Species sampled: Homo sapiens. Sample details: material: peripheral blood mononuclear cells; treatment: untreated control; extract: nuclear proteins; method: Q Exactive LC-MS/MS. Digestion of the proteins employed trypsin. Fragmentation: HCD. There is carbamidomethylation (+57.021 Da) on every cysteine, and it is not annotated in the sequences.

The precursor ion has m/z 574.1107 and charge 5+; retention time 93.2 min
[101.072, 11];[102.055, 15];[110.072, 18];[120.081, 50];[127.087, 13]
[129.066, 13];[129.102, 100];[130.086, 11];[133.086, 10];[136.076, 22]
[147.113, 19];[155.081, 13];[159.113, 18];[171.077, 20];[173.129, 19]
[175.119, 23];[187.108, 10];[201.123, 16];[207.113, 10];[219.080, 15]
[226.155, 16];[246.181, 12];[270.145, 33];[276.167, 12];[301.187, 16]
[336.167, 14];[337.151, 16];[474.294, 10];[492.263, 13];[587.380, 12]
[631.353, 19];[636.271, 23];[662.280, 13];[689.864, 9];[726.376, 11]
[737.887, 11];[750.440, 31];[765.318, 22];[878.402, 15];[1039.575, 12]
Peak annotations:
- 147.113: y1 +K
- 301.187: y3 +GP
- 1039.575: y10
- 662.280: b6
- 129.102: y1-H2O
- 130.086: y1-NH3
- 226.155: y2-H2O
- 102.055: Imm-E
Hits:
1. M[Oxidation]KGDVDVSLPKVEGDLKGPEVDIKGPK (tentative)